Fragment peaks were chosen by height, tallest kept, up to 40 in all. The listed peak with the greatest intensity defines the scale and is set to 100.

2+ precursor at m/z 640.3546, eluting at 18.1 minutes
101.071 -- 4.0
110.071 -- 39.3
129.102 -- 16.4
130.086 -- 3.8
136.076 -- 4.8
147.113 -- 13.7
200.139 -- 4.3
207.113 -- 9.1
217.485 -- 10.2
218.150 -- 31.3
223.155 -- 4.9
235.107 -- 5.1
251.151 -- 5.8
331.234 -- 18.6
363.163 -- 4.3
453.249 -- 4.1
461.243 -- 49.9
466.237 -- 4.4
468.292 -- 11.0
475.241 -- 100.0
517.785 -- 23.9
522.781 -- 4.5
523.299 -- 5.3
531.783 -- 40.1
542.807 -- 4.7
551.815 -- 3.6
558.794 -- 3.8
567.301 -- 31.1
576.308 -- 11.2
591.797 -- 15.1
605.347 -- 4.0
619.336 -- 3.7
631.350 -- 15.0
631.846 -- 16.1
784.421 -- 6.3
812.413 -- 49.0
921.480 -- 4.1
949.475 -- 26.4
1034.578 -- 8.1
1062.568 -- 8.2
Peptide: AYQVRGHHIAK (99%)
Modifications: none | Theoretical neutral mass: 1278.6945 Da | Mass error: +0.1 ppm | Share of listed intensity explained: 79% | Measured neutral mass: 1278.695 Da
Peak labels: 101.071 (Q immonium); 110.071 (H immonium); 129.102 (y1-18); 130.086 (y1-17); 136.076 (Y immonium); 147.113 (y1); 200.139 (y2-18); 207.113 (a2); 218.150 (y2); 223.155 (internal HI-28); 235.107 (b2); 251.151 (internal HI); 331.234 (y3); 363.163 (b3); 466.237 (b8-18^2); 468.292 (y4); 475.241 (b8^2); 522.781 (b9-18^2); 523.299 (y9^2); 531.783 (b9^2); 558.794 (b10-17^2); 567.301 (b10^2); 605.347 (y5); 631.350 (parent-18^2); 631.846 (parent-17^2); 784.421 (a7); 812.413 (b7); 921.480 (a8); 949.475 (b8); 1062.568 (b9)

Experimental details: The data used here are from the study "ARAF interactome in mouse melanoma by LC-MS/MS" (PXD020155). Sample: Mus musculus. Recorded for this sample: strain: NRAS-mutated mouse melanoma cells; material: cultured melanoma cells; medium: HAM F-12 with 10% fetal bovine serum; extract: anti-ARAF immunoprecipitation, on-bead tryptic digest. Peptides were generated by digestion with trypsin. Instrument: Q Exactive HF-X; fragmentation: HCD.